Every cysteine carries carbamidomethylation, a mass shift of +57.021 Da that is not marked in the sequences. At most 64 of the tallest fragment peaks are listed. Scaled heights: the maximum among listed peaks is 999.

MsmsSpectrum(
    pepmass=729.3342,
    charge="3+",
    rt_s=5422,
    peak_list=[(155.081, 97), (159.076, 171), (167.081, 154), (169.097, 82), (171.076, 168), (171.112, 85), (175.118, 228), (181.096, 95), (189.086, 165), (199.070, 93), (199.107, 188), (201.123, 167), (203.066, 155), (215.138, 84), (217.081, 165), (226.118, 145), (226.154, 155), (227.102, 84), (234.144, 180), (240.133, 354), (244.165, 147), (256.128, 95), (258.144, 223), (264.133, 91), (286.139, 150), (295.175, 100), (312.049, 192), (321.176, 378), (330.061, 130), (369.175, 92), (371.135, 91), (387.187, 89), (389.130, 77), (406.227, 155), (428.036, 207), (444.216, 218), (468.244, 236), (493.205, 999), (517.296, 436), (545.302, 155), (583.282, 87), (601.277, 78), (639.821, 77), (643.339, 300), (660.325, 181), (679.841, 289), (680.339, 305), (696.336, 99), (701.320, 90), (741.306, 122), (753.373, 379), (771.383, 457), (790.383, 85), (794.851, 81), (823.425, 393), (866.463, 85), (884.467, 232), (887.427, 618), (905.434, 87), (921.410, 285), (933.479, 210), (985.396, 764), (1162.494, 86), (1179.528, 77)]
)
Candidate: EKEVDGLLTSEPM(+15.99)GS(+79.97)PVSSK
How sure: high
Mods: oxidation on M13 and phosphorylation on S15
Matched intensity: 59%
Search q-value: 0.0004
Residues the ladder does not order: E1-K2, V4-D5, G6-L7, T9-E11, P12-M13, G14-S15, P16-V17, S19-K20
Assignments:
- 171.076: int. TS-H2O
- 171.112: int. GL
- 189.086: int. TS
- 199.070: int. SE-H2O
- 199.107: int. EP-CO
- 215.138: int. LT
- 217.081: int. SE
- 227.102: int. EP
- 234.144: y2
- 240.133: b2-H2O
- 258.144: b2
- 286.139: int. DGL
- 321.176: y3
- 369.175: b3-H2O
- 387.187: b3
- 444.216: y9-H3PO4²⁺
- 468.244: b4-H2O
- 493.205: y9²⁺
- 517.296: y5
- 601.277: b5
- 643.339: y7-H3PO4
- 741.306: y7
- 753.373: b7-H2O
- 771.383: b7
- 790.383: y8-H3PO4
- 866.463: b8-H2O
- 884.467: b8
- 887.427: y9-H3PO4
- 985.396: y9

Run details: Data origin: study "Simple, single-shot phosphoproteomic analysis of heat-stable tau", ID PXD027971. Species listed for the study: Macaca mulatta and Rattus norvegicus. Sample details: material: dorsolateral prefrontal cortex; time: 28.6 years of age; age group: aged; extract: heat-stable fraction, TiO2 phosphopeptide enrichment. The peptides come from proteins digested with trypsin. The mass spectrometer used for acquisition was Q Exactive.